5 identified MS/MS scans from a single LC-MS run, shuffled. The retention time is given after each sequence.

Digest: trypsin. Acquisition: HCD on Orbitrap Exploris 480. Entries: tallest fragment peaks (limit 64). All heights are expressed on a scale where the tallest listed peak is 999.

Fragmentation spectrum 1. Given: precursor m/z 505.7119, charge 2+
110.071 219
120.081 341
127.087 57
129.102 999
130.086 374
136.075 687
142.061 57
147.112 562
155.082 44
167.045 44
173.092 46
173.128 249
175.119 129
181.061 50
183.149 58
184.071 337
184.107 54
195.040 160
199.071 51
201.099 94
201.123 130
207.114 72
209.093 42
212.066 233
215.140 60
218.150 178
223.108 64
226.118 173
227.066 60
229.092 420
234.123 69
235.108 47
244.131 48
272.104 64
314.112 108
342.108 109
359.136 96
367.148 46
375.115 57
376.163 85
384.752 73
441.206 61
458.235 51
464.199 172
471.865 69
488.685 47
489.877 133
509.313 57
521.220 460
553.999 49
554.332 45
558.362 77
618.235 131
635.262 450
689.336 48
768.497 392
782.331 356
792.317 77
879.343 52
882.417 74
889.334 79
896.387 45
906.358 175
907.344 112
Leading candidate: NNFNGPC[+45.9877]AK, very strong, 99%
Peak annotations: imm. F 120.081; int. GP-CO 127.087; y1-H2O 129.102; y1-NH3 130.086; y1 147.112; int. GP 155.082; a2 201.099; y2-NH3 201.123; b2-NH3 212.066; y2 218.150; b2 229.092; b3-NH3 359.136; y3 367.148; int. GPC[+45.9877]A 375.115; b3 376.163; y4 464.199; y5 521.220; y6-NH3 618.235; y6 635.262; y7 782.331; y8-NH3 879.343
Recorded at 20.9 min

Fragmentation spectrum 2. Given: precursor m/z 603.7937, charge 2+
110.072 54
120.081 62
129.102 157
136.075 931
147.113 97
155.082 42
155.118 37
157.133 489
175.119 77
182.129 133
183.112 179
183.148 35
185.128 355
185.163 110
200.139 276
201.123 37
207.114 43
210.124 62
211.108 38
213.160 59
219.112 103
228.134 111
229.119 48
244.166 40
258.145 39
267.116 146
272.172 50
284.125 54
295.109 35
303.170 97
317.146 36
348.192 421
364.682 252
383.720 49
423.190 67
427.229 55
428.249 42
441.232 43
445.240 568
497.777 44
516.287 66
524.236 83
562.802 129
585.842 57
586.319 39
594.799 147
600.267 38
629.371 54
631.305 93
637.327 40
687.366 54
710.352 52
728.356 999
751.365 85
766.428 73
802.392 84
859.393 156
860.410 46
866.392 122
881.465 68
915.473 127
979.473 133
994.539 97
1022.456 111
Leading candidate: AIYMPGEPGSGK, very strong, 99%
Peak annotations: y1-H2O 129.102; imm. Y 136.075; y1 147.113; int. PG 155.082; a2 157.133; b2 185.128; int. YM-CO 267.116; int. PGE 284.125; int. YM 295.109; b3 348.192; y8(2+) 364.682; y5-H2O 427.229; y5 445.240; y7 631.305; y8-H2O 710.352; y8 728.356; b8 859.393; y10 1022.456
Probable second peptide in the scan: QVLDNLTM[+15.9949]EK, charge 2, m/z 603.80; its peaks: b2 228.134; y3 423.190; y4 524.236; y6 751.365; y7 866.392; y8 979.473
Recorded at 23.0 min

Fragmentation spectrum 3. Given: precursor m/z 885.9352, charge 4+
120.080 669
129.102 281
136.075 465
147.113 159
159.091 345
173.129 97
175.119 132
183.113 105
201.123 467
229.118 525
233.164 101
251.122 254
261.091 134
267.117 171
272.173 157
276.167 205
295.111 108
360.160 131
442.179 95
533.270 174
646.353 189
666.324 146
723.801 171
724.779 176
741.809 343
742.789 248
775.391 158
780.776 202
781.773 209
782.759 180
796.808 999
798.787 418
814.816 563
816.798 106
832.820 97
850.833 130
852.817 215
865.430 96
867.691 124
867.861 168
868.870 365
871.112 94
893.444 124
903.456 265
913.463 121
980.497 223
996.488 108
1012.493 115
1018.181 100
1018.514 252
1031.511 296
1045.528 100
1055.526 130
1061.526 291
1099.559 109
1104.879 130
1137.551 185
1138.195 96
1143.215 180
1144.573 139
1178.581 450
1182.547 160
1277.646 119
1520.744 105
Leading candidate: IDMENTVQSLREELSFKDQVFQQELQETR, very strong, 99%
Peak annotations: imm. F 120.080; y1 175.119; a2 201.123; b2 229.118; y2 276.167; b3 360.160; y4 533.270; y5 646.353; y6 775.391; y7 903.456; y22(3+) 913.463; y25(3+) 1018.181; y25(3+) 13C 1018.514; y8 1031.511; y27(3+) 1104.879; y28(3+) 1143.215; y9 1178.581; y10 1277.646; y12 1520.744
Recorded at 35.5 min

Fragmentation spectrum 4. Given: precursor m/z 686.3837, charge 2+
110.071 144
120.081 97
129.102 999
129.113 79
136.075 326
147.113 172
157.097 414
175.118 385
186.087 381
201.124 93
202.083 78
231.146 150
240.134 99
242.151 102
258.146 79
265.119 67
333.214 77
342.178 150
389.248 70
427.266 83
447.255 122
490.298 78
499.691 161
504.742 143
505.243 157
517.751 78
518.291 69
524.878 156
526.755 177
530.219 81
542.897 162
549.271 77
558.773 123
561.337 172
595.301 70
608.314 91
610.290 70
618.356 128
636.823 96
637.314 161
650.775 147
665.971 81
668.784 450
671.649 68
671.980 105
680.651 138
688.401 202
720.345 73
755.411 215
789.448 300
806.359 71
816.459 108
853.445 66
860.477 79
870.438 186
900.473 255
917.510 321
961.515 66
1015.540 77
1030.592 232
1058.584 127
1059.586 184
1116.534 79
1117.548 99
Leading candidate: GVGQIQTGLSNAVK, very strong, 99%
Peak annotations: a2 129.102; y1 147.113; b2 157.097; int. GLS-H2O 240.134; int. GLS 258.146; b4 342.178; y5 518.291; y7 688.401; y8 789.448; y9-NH3 900.473; y9 917.510; y10 1030.592
Recorded at 23.4 min

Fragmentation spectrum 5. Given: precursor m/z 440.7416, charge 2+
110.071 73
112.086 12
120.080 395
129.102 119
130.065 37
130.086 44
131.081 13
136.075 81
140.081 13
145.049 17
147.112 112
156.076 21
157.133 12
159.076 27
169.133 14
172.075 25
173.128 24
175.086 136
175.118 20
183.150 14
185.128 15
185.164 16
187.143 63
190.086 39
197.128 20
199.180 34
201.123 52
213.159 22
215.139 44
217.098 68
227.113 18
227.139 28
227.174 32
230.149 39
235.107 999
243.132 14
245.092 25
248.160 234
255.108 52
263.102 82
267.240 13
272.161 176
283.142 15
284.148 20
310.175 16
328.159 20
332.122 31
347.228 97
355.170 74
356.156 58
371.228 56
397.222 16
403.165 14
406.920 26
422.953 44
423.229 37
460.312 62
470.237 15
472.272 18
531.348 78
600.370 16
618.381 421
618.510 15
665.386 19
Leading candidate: DFSALVTK, very strong, 99%
Peak annotations: imm. F 120.080; y1-H2O 129.102; y1-NH3 130.086; int. SA-CO 131.081; y1 147.112; int. AL-CO 157.133; int. SA 159.076; int. VT-CO 173.128; int. AL 185.128; int. LV-CO 185.164; int. VT 201.123; int. LV 213.159; y2-H2O 230.149; a2 235.107; b2-H2O 245.092; y2 248.160; b2 263.102; int. SAL 272.161; b3-H2O 332.122; y3 347.228; int. SALV 371.228; b4-H2O 403.165; y4 460.312; y5 531.348; y6-H2O 600.370; y6 618.381
Recorded at 26.1 min